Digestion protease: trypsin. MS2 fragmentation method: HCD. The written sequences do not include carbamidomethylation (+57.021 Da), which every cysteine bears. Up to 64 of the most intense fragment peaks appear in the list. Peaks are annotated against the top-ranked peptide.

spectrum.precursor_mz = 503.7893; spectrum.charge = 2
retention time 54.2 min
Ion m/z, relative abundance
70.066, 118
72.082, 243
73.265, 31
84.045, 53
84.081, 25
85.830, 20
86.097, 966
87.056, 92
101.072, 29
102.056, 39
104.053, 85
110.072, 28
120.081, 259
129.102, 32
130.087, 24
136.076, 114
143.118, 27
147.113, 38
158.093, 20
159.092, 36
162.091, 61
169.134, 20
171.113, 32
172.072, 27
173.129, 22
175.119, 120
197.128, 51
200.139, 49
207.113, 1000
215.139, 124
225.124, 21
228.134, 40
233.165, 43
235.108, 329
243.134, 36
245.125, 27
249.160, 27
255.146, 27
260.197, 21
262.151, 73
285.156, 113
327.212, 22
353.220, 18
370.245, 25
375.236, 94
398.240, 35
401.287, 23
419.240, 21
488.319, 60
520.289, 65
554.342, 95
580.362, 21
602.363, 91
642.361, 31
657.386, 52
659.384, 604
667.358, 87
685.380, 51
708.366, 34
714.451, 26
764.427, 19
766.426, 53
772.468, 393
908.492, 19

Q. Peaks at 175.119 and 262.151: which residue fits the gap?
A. They sit 87.032 apart, and that matches serine (S) (residue mass 87.032).

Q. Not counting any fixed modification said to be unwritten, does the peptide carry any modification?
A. The answer is no.

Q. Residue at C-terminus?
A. Arginine (R)

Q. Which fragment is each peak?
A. L/I immonium = 86.097; N immonium = 87.056; F immonium = 120.081; internal IG-CO = 143.118; y1-NH3 = 158.093; internal IG = 171.113; internal GN = 172.072; y1 = 175.119; internal NL-CO = 200.139; a2 = 207.113; internal NL = 228.134; b2 = 235.108; y2-NH3 = 245.125; y2 = 262.151; internal IGN = 285.156; y3 = 375.236; internal IGNL = 398.240; y4 = 488.319; y5 = 602.363; y6-NH3 = 642.361; y6 = 659.384; y7 = 772.468

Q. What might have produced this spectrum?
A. SFIGNLISR - 0.99

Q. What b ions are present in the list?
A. b2.

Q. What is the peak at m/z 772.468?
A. mz=772.468; ion=y7; description=the last 7 residues (IGNLISR), charge 1+

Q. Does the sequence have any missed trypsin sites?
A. No missed sites.

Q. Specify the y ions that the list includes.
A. y1, y2, y3, y4, y5, y6 and y7.